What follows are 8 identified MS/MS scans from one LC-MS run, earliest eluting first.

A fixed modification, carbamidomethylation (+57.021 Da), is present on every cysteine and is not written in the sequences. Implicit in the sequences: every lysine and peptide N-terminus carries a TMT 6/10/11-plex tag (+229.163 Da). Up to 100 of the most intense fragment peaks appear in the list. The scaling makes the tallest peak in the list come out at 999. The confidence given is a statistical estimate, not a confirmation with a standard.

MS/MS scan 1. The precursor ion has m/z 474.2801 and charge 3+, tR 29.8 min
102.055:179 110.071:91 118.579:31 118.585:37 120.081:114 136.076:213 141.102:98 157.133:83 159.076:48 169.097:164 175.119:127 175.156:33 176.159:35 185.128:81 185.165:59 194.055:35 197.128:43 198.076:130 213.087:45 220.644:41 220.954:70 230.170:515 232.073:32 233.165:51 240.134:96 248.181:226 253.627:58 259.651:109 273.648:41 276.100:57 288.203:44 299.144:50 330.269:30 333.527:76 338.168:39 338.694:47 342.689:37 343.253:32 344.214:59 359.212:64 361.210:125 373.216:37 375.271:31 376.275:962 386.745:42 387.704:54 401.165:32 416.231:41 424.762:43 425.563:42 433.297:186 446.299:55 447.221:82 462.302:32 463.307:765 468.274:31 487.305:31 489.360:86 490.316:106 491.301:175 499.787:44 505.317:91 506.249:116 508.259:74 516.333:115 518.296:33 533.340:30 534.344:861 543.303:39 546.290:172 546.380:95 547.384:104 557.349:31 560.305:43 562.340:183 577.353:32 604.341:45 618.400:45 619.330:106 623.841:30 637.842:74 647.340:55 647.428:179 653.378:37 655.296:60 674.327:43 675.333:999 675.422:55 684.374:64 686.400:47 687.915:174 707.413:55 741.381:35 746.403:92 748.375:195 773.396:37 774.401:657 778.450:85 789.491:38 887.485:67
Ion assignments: immonium E = 102.055 | internal IA-CO = 157.133 | internal AS = 159.076 | internal IA = 185.128 | tag ion = 230.170 | y1 = 376.275 | b2 = 447.221 | y2 = 463.307 | p-H2O 3+ = 468.274 | y3-H2O = 516.333 | a3 = 518.296 | y3 = 534.344 | b3 = 546.290 | a4 = 647.340 | y4 = 647.428 | b4 = 675.333 | a5 = 746.403 | b5 = 774.401 | b6 = 887.485
Potential peptides:
- CGVEVIASK (prob. 99%)
Monoisotopic mass: 1419.8161 Da | Backbone bonds with an ion: 7 of 8 | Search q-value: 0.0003
Probable second peptide in the scan: EM[+15.9949]LEIADK (3+, m/z 474.94): y2 = 491.301 | b2 = 506.249 | y3 = 562.340 | b3 = 619.330 | y4 = 675.422 | b4 = 748.375

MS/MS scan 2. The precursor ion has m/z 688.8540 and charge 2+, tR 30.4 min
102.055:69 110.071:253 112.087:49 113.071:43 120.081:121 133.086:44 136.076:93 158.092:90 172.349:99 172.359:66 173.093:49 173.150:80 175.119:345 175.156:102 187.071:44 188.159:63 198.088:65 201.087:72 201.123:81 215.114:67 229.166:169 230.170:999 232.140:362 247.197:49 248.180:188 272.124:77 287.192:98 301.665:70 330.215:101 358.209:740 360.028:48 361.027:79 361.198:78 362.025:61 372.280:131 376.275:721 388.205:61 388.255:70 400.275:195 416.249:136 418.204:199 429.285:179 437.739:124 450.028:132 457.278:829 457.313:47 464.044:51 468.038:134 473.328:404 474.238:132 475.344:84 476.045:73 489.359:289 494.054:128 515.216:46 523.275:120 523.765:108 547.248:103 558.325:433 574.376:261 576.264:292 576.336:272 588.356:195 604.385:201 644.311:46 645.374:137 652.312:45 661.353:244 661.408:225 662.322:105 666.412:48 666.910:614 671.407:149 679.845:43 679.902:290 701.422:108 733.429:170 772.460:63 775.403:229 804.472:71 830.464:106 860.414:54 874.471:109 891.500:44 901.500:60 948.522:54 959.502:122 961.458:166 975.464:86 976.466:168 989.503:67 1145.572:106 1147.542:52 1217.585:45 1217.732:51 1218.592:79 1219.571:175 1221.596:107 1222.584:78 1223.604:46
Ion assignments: immonium E = 102.055 | immonium R-NH3 = 112.087 | y1-NH3 = 158.092 | y1 = 175.119 | y2-NH3 = 215.114 | tag ion = 230.170 | y2 = 232.140 | a1 = 388.255 | b1 = 416.249 | y4 = 418.204 | y5 = 547.248 | p-H2O 2+ = 679.845 | b4 = 701.422 | b5 = 830.464 | y8 = 860.414 | b6 = 959.502 | y9 = 961.458 | b8 = 1145.572
Potential peptides:
- WTALEEGEGR (prob. 90%)
Monoisotopic mass: 1375.6935 Da | Backbone bonds with an ion: 7 of 9 | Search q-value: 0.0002

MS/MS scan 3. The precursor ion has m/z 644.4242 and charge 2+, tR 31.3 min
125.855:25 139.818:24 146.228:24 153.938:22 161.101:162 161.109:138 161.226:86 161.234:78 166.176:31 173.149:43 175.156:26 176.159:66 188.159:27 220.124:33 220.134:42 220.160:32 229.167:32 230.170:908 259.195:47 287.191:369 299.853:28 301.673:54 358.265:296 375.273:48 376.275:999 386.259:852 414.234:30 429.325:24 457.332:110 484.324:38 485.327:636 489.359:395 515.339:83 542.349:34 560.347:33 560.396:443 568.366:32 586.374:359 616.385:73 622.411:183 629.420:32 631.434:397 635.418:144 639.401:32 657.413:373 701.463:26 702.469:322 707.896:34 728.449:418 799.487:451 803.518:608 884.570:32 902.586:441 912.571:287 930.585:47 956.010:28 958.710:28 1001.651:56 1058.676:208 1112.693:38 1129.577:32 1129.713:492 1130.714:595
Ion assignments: tag ion = 230.170 | a1 = 259.195 | b1 = 287.191 | a2 = 358.265 | y1 = 376.275 | b2 = 386.259 | a3 = 457.332 | b3 = 485.327 | y2 = 489.359 | y3 = 560.396 | b4-H2O = 568.366 | b4 = 586.374 | a5 = 629.420 | y4 = 631.434 | p-H2O 2+ = 635.418 | b5-H2O = 639.401 | b5 = 657.413 | y5 = 702.469 | b6 = 728.449 | b7 = 799.487 | y6 = 803.518 | y7-H2O = 884.570 | y7 = 902.586 | b8 = 912.571 | y8 = 1001.651
Potential peptides:
- GVVTAAAIK (prob. 99%)
Monoisotopic mass: 1286.8328 Da | Backbone bonds with an ion: 8 of 8 | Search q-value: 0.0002

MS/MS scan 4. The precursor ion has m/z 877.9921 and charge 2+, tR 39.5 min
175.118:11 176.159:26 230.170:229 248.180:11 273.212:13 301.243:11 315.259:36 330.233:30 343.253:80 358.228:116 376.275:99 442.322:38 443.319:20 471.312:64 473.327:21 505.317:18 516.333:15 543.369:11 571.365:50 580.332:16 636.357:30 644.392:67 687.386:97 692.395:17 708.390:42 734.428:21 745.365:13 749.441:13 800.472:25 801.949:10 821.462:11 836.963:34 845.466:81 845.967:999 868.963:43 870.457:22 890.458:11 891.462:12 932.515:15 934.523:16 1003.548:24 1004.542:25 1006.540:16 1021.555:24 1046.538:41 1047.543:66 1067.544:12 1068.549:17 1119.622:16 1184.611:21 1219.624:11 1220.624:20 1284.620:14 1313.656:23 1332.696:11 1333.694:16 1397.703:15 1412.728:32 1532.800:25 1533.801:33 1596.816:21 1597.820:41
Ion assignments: tag ion = 230.170 | a1 = 315.259 | b1 = 343.253 | y1 = 376.275 | b2 = 442.322 | y2 = 505.317 | a3 = 543.369 | b3 = 571.365 | y3 = 636.357 | b4 = 734.428 | y4 = 749.441 | b5 = 821.462 | y6 = 934.523 | y7-H2O = 1003.548 | b7 = 1006.540 | y7 = 1021.555 | b8 = 1119.622 | y8 = 1184.611 | y9 = 1313.656 | y10 = 1412.728
Potential peptides:
- IVEYSGQIMEK (prob. 99%)
Monoisotopic mass: 1753.9690 Da | Backbone bonds with an ion: 9 of 10 | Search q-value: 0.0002
Probable second peptide in the scan: QITDLMDGAGM[+15.9949]K (2+, m/z 877.47): b2 = 471.312 | y3 = 580.332 | b4 = 687.386 | y5 = 708.390 | b5 = 800.472 | b7 = 1046.538 | y8 = 1067.544

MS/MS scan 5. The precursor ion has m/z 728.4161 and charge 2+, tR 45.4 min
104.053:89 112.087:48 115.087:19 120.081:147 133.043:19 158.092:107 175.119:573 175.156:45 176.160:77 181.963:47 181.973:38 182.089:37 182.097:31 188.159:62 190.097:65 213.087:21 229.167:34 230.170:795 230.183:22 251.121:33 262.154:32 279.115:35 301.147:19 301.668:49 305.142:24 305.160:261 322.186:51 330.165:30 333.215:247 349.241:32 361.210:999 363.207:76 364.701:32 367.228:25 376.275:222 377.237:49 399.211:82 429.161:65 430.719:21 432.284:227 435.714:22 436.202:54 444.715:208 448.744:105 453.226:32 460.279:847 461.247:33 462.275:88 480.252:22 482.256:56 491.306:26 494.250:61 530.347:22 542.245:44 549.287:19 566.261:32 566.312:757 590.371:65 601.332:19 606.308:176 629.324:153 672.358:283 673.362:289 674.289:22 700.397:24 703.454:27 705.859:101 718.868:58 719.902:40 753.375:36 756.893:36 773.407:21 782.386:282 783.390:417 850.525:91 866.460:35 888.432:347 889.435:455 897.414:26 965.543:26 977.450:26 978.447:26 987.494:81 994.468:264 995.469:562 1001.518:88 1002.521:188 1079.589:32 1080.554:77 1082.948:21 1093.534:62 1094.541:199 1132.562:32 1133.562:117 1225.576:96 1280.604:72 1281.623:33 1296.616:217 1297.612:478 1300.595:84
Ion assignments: immonium F = 120.081 | tag ion = 230.170 | a1 = 349.241 | y1 = 376.275 | b1 = 377.237 | y2 = 491.306 | y3 = 590.371 | b3 = 606.308 | y4 = 703.454 | p-NH3 2+ = 719.902 | b4 = 753.375 | y5 = 850.525 | b5 = 866.460 | y7 = 1079.589 | b7 = 1080.554
Potential peptides:
- FNDFIVDK (prob. 90%)
Monoisotopic mass: 1454.8175 Da | Backbone bonds with an ion: 6 of 7 | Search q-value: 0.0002

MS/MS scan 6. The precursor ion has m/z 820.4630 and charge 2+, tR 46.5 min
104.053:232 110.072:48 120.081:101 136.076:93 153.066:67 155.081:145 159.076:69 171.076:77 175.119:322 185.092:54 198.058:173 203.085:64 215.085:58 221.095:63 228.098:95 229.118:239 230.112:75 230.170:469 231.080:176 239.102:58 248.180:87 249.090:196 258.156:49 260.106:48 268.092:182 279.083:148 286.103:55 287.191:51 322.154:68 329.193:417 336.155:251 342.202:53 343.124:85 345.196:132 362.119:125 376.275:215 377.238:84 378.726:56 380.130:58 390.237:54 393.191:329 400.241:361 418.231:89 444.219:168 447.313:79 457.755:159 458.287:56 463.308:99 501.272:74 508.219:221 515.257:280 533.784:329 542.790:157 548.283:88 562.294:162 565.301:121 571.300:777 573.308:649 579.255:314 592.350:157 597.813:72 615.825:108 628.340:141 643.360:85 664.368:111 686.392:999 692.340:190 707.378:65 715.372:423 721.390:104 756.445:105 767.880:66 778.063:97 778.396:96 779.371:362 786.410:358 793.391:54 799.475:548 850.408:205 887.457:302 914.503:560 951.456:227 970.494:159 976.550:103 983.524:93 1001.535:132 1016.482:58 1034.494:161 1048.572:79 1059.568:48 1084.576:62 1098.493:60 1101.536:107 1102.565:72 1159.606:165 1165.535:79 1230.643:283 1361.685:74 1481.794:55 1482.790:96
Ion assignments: immonium M = 104.053 | immonium F = 120.081 | tag ion = 230.170 | b1 = 287.191 | y1 = 376.275 | a2 = 390.237 | b2 = 418.231 | y2 = 463.308 | b3 = 565.301 | y3 = 592.350 | b4 = 664.368 | y4 = 707.378 | b5 = 721.390 | y7 = 976.550 | b8 = 1048.572 | b9-H2O = 1159.606
Potential peptides:
- GMFVGVLDESK (prob. 90%)
Monoisotopic mass: 1638.9057 Da | Backbone bonds with an ion: 9 of 10 | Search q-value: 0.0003
Probable second peptide in the scan: DLDLIDSTGAMM[+15.9949]TASLADAM[+15.9949]R (3+, m/z 820.40): y1 = 175.119 | y2 = 322.154 | y3 = 393.191 | y4 = 508.219 | b3 = 573.308 | y5 = 579.255 | b4 = 686.392 | y6 = 692.340 | y7 = 779.371 | b5 = 799.475 | y8 = 850.408 | b6 = 914.503 | y9 = 951.456 | b7 = 1001.535 | y10 = 1098.493 | b10 = 1230.643 | b11 = 1361.685

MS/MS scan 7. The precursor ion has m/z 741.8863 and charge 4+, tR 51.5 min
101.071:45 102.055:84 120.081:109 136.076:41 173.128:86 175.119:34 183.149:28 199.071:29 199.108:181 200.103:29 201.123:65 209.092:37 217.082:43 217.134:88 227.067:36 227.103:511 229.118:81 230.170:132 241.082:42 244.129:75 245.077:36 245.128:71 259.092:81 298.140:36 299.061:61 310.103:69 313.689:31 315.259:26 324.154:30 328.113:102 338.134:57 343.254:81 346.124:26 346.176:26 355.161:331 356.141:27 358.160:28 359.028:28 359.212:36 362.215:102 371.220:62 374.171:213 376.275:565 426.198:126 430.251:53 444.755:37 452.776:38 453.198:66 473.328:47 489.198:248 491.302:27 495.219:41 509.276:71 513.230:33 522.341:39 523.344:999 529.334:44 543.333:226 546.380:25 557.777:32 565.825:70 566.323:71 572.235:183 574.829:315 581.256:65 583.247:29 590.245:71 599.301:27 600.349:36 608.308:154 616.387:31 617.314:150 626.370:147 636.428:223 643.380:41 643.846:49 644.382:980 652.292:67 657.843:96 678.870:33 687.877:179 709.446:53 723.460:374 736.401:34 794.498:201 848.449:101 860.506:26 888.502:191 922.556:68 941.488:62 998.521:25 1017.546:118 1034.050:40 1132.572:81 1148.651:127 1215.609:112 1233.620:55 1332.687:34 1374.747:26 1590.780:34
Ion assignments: immonium Q = 101.071 | immonium E = 102.055 | immonium F = 120.081 | internal TV-CO = 173.128 | internal DT-H2O = 199.071 | internal TP = 199.108 | internal QA = 200.103 | internal TV = 201.123 | internal EP-H2O = 209.092 | internal DT = 217.082 | internal PF-CO = 217.134 | internal ED-H2O = 227.067 | internal EP = 227.103 | internal VE = 229.118 | tag ion = 230.170 | internal EE-H2O = 241.082 | internal ED = 245.077 | internal PF = 245.128 | internal EE = 259.092 | internal PEP = 324.154 | internal EDT-H2O = 328.113 | internal EDT = 346.124 | internal TPF = 346.176 | internal PEQ = 355.161 | internal VEE = 358.160 | b1 = 359.212 | internal PFE = 374.171 | y1 = 376.275 | internal PEQA = 426.198 | b2 = 430.251 | y6-H2O 2+ = 452.776 | internal EPEP = 453.198 | internal PFED = 489.198 | internal PEQAS = 513.230 | y2 = 523.344 | b3 = 543.333 | y8-H2O 2+ = 565.825 | y8-H2O 2+ 13C = 566.323 | y8 2+ = 574.829 | internal PEPEQ = 581.256 | internal PFEDT = 590.245 | a4 = 616.387 | b4-H2O = 626.370 | y3 = 636.428 | b4 = 644.382 | internal PEPEQA = 652.292 | y10-H2O 2+ = 678.870 | y10 2+ = 687.877 | y4 = 723.460 | y5 = 794.498 | a6 = 860.506 | b6 = 888.502 | y6 = 922.556 | b7 = 1017.546 | b8 = 1132.572 | y8 = 1148.651 | b9-H2O = 1215.609 | b9 = 1233.620 | b10 = 1332.687 | y10 = 1374.747 | b12 = 1590.780
Potential peptides:
- EALTPFEDTVEEPEPEQASLFK (prob. 99%)
Monoisotopic mass: 2963.5057 Da | Backbone bonds with an ion: 17 of 21 | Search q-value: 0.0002

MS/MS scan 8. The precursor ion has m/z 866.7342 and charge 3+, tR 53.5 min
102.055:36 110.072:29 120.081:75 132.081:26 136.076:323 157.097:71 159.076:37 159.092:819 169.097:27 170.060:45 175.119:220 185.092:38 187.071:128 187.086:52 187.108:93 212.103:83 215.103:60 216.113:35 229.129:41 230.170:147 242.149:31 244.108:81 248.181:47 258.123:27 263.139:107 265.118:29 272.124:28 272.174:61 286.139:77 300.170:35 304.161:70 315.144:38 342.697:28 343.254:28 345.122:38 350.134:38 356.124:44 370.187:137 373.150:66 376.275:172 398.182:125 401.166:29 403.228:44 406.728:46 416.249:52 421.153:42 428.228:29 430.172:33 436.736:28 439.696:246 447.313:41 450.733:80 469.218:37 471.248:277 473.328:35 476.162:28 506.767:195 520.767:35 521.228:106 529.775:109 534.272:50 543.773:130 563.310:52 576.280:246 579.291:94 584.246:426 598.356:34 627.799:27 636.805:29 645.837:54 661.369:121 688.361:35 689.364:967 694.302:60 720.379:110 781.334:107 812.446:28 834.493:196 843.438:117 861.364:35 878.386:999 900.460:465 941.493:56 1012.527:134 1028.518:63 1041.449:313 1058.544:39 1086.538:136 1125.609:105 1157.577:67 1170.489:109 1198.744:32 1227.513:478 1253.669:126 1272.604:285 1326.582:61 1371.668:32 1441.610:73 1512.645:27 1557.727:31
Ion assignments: immonium E = 102.055 | immonium Y = 136.076 | internal VG = 157.097 | internal AD-CO = 159.076 | immonium W = 159.092 | y1 = 175.119 | internal PS = 185.092 | internal AD = 187.071 | internal DV-CO = 187.108 | internal PGG = 212.103 | internal DV = 215.103 | internal GW-CO = 216.113 | tag ion = 230.170 | internal GW = 244.108 | internal WA = 258.123 | internal DVG = 272.124 | internal ADV = 286.139 | y2 = 304.161 | internal GWA = 315.144 | internal PSC = 345.122 | internal GEY = 350.134 | internal WAD = 373.150 | internal PGGW = 398.182 | internal DVGE = 401.166 | y3 = 403.228 | b1 = 416.249 | internal GWAD = 430.172 | y7 2+ = 439.696 | internal PGGWA = 469.218 | internal PSCM = 476.162 | y8 2+ = 521.228 | y4 = 534.272 | b2 = 576.280 | internal PGGWAD = 584.246 | a3 = 661.369 | b3 = 689.364 | y5 = 694.302 | y6 = 781.334 | b5 = 843.438 | y7-NH3 = 861.364 | y7 = 878.386 | b6 = 900.460 | y8 = 1041.449 | a7 = 1058.544 | b7 = 1086.538 | b8 = 1157.577 | y9 = 1170.489 | y10 = 1227.513 | b9 = 1272.604 | y11 = 1326.582 | b10 = 1371.668 | y12 = 1441.610 | y13 = 1512.645 | b12 = 1557.727
Potential peptides:
- WCLPGGWADVGEYPSCMVER (prob. 99%)
Monoisotopic mass: 2597.1704 Da | Backbone bonds with an ion: 18 of 19 | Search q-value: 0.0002

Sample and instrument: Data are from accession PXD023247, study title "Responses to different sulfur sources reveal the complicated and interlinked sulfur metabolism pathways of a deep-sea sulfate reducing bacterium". Species sampled: Oceanidesulfovibrio marinus. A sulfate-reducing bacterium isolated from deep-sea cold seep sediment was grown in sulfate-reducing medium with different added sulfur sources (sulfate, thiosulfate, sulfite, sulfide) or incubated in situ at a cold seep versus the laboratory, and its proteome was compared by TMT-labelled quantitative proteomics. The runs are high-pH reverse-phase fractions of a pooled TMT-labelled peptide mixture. Cells lysed by sonication in 8 M urea; reduced, alkylated, trypsin digested; TMT labelled, pooled; high-pH reverse-phase fractionation; nanoLC-MS/MS on Q Exactive Plus, NSI positive mode, data-dependent acquisition. Experimental condition: run type: fraction series; strain: CS1; material: cells. Digested with trypsin. Run on Q Exactive Plus, fragmented with HCD.